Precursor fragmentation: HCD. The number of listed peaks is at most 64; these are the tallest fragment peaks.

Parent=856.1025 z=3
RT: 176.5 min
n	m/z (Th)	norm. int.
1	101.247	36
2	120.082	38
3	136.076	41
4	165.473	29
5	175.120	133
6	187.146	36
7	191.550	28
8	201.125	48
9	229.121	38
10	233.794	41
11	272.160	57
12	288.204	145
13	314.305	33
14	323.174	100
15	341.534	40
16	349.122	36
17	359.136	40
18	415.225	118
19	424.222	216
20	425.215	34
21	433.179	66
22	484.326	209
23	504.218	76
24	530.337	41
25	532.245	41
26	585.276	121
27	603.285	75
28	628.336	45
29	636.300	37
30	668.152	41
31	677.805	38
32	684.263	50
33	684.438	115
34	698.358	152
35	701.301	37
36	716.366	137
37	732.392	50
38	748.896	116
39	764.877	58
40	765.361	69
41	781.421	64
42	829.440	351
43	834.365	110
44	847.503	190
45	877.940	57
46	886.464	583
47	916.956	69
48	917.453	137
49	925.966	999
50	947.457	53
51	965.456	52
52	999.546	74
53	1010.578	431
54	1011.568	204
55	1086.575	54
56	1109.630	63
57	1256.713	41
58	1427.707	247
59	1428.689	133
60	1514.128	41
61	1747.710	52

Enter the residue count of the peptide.
24 residues.

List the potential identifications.
  VATMEALPPQTPDESLGPSDLELR [almost certain, 99%]

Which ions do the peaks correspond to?
y17++ at 925.966, y8+ at 886.464, y7+ at 829.440, y13+ at 1427.707, int. PPQT at 424.222, b7-H2O+ at 698.358, y2+ at 288.204, b7+ at 716.366, y17-NH3++ at 917.453, y1+ at 175.120, b6-H2O+ at 585.276, y7++ at 415.225, int. PPQ at 323.174, b6+ at 603.285, y9+ at 999.546, y17-H2O++ at 916.956, int. ATME at 433.179, y14++ at 764.877, b3+ at 272.160, y10+ at 1086.575, y6+ at 732.392, int. SL at 201.125, y5-NH3+ at 628.336, b5+ at 532.245, y4+ at 530.337, int. DL at 229.121, int. PPQTPD at 636.300

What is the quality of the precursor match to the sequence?
The error is +8.7 ppm, given a calculated m/z of 856.0950.

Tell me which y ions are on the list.
y1, y2, y4, y6, y7, y8, y9, y10, y13, y14 and y17.